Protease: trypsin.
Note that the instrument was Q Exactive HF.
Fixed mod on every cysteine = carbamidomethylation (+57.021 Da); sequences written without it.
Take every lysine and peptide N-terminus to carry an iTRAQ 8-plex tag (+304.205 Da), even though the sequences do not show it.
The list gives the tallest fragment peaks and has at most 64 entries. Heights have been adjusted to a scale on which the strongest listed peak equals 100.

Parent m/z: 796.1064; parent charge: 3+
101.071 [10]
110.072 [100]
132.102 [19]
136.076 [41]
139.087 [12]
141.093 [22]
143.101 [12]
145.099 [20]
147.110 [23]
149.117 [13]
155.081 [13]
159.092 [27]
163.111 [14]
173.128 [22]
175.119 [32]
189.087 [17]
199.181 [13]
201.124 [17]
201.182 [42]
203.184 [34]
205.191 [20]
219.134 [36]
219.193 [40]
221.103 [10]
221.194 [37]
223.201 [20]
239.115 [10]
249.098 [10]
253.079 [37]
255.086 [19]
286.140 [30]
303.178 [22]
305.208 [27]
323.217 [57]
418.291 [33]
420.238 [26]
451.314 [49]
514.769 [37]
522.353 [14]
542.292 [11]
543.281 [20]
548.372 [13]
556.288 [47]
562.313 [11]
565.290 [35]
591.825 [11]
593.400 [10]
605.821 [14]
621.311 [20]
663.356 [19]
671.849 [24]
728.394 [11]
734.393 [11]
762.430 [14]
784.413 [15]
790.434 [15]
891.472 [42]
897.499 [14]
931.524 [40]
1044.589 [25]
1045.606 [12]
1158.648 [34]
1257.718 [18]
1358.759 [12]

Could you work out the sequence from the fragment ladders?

Taking the precursor at m/z 796.1064 with its charge of 3+, we get a neutral mass of 2385.297 Da.

y ladder (C-terminus first), start = water + proton (19.018):
y1 175.119: +156.101 = R
y2 303.178: +128.059 = Q
y? 931.524: +628.346 = an unassigned stretch
y? 1044.589: +113.065 = L/I
y? 1158.648: +114.059 = N
y? 1257.718: +99.070 = V
y? 1358.759: +101.041 = T
Gap from the last y ion to MH+: 1027.55 = an unassigned stretch

Stepping through the b ions from the N-terminus, beginning from a proton (1.007):
b1 420.238: +419.231 = D with the terminal +304.21
b3 562.313: +142.075 = a gap consistent with A + A
b4 663.356: +101.043 = T
b5 762.430: +99.074 = V
b6 891.472: +129.042 = E

From b 891.472, y 1358.759 and the neutral mass: 137.08 = H

Together the steps give D[142.075]TVEHTVNL[628.346]QR, with each open stretch written as its mass. Any L could be I.

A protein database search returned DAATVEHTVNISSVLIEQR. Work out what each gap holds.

AA accounts for the 142.075 gap (calc. 142.074).
SSVLIE accounts for the 628.346 gap (calc. 628.343).
Whole peptide: calculated 2385.281 Da, measured 2385.297.

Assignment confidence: 0.90
Annotation:
* 101.071 = immonium Q
* 110.072 = immonium H
* 175.119 = y1
* 303.178 = y2
* 420.238 = b1
* 514.769 = b7++
* 556.288 = b8-H2O++
* 562.313 = b3
* 565.290 = b8++
* 605.821 = b9-H2O++
* 663.356 = b4
* 671.849 = b10++
* 728.394 = b11++
* 762.430 = b5
* 790.434 = p-NH3+++
* 891.472 = b6
* 931.524 = y8
* 1044.589 = y9
* 1158.648 = y10
* 1257.718 = y11
* 1358.759 = y12